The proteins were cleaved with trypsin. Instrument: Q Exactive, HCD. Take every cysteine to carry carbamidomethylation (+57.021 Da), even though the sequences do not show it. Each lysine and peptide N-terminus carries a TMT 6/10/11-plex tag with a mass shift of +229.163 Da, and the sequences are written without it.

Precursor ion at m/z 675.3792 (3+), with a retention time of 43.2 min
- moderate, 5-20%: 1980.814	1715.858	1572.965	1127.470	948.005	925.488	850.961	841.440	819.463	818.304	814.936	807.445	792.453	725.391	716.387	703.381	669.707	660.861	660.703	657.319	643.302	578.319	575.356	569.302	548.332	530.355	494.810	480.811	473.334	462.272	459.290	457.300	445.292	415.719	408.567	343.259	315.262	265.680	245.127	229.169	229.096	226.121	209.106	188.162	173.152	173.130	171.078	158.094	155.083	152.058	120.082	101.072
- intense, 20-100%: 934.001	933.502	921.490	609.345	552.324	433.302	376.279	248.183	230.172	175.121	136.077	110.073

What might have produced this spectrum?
{"IKGCADNMTLTVSR": "very strong"}

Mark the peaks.
230.172,cleaved tag
552.324,b6 2+
609.345,b7 2+
175.121,y1
921.490,y8
669.707,prec-NH3 3+
716.387,b9-H2O 2+
725.391,b9 2+
459.290,b4 2+
245.127,y2-NH3
841.440,y13 2+
462.272,y4
575.356,y5
343.259,b1
315.262,a1
158.094,y1-NH3
807.445,y7
494.810,b5 2+

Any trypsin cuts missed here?
Count: 1. Location: after K2.

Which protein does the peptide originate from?
PDZ and LIM domain protein 1 (Pdlim1, O70400, Mus musculus), residues 70 to 83.

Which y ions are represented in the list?
y1, y4, y5, y7, y8 and y13.

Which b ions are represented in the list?
b1, b4, b5, b6, b7 and b9.